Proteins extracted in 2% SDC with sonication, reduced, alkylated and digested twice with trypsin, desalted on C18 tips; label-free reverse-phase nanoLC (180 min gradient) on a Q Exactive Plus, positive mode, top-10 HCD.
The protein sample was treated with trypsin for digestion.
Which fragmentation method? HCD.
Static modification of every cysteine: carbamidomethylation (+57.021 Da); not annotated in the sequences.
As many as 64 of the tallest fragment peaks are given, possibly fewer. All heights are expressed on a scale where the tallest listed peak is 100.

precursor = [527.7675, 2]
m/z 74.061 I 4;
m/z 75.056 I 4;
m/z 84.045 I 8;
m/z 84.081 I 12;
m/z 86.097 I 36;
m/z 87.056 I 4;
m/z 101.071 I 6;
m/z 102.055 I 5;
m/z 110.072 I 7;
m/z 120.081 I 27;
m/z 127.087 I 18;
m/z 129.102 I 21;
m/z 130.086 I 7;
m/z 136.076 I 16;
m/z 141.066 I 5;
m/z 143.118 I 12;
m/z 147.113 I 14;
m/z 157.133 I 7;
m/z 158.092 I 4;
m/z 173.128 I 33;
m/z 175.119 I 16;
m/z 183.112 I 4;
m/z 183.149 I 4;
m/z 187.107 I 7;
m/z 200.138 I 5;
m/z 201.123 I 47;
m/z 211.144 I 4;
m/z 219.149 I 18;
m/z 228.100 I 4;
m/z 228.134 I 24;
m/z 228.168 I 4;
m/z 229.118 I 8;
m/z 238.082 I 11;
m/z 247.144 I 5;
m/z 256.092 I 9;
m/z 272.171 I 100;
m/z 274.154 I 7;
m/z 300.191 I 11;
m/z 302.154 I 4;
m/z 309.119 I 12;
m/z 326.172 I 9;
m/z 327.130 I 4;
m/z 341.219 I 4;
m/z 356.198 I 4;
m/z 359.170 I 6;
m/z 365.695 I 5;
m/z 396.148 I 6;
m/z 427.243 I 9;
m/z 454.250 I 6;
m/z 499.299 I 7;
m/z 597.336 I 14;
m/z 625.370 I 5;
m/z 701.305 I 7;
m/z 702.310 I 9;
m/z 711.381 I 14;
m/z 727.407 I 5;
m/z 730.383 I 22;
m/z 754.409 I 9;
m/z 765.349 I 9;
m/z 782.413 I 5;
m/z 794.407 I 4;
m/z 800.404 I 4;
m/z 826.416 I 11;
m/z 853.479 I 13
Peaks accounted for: y1 +R 175.119, y4 +AHA 454.250, y7 +GSI 711.381, y7 2+ 356.198, y8 +D 826.416, b2 +DL 229.118, y1-NH3 158.092, a2 201.123, immonium L/I 86.097, immonium H 110.072
Hits: {"DLDGSIAHAR": "50%"}
Neutral mass: 1053.520 Da